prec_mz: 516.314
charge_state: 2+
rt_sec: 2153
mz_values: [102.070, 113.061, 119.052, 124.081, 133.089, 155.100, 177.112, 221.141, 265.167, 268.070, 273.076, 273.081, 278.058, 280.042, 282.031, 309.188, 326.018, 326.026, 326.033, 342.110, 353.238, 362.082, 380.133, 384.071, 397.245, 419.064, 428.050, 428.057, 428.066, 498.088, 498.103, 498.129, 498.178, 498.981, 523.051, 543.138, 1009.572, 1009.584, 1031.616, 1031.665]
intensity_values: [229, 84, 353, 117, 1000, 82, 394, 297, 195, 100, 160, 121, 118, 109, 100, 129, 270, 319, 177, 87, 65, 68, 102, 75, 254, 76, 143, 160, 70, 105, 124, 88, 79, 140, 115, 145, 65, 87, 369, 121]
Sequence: not identified
Observed mass: 1030.613 Da

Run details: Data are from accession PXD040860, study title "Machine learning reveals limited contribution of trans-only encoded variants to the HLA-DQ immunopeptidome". Organism: Homo sapiens. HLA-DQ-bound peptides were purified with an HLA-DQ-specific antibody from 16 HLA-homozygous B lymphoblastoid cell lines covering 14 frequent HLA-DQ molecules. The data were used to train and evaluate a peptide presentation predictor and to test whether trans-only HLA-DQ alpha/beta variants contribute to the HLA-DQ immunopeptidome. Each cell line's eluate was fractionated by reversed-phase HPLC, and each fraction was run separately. Sample conditions: run type: fraction series; strain: IHW09084; material: HLA-homozygous B lymphoblastoid cells; medium: RPMI with 15% fetal bovine serum and sodium pyruvate; extract: HLA-DQ-bound peptides (SPVL3 antibody affinity eluate); fraction: RP-HPLC fraction 23. Measurement was carried out with no protease digestion. MS/MS acquired on TripleTOF 5600.